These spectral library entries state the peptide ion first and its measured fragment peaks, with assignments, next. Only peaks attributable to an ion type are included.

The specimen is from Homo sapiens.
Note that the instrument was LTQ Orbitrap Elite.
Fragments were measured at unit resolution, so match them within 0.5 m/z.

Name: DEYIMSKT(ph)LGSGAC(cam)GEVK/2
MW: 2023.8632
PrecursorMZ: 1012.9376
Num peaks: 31
408.1 22 b3
521.2 19 b4
522.3 7 b4 isotope
592.3 10 y5
720.3 15 y7
739.4 11 b6
753.0 11 y14++
807.3 18 y8
846.4 9 y9-H2O
864.4 69 y9
865.4 24 y9 isotope
867.4 14 b7
891.2 22 y16++ or b17-H3PO4++
946.4 40 y17-H2O++
950.4 27 b8-H3PO4
951.5 12 b8-H3PO4 isotope
977.5 18 y10
1060.6 100 y11-H3PO4
1061.5 37 y11-H3PO4 isotope
1063.4 23 b9-H3PO4
1064.6 11 b9-H3PO4 isotope
1188.6 11 y12-H3PO4
1275.7 19 y13-H3PO4
1286.7 10 y12
1373.7 20 y13
1374.7 11 y13 isotope
1406.7 13 y14-H3PO4
1504.7 21 y14
1681.7 8 b16-H3PO4
1779.7 9 b16
1780.8 8 y16 or b17-H3PO4
Conf.: secure